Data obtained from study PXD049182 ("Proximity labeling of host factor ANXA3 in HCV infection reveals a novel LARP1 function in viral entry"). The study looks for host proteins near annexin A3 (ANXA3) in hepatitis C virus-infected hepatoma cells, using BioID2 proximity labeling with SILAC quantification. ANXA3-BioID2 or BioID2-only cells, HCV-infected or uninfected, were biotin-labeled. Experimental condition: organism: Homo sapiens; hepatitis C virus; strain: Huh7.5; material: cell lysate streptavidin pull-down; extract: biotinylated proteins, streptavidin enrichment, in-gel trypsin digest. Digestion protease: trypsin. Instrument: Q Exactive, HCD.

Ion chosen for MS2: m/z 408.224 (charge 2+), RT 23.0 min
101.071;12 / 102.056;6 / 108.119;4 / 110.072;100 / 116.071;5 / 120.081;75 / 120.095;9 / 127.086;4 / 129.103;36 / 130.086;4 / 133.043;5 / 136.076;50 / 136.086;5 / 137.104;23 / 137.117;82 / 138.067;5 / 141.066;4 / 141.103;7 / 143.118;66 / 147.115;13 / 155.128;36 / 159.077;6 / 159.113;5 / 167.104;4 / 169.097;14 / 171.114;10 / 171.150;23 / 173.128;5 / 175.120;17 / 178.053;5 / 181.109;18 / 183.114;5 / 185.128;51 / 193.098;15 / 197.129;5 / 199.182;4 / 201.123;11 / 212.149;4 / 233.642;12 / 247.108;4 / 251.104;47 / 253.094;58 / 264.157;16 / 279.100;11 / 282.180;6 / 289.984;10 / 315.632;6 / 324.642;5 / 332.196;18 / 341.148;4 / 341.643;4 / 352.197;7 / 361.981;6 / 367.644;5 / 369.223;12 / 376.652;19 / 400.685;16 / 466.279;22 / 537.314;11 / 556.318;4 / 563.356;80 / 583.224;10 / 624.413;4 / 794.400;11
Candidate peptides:
  HDPALPR(+10) (0.85)
  another sequence or form (0.15)
Chemical formula: C29[13C]6H56N8[15N]4O10; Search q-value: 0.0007; Residues the ladder does not order: H1-D2, P3-L5
Interpreted peaks: imm. H 110.07, y5 563.36, b2 253.09, y1 185.13, y2 282.18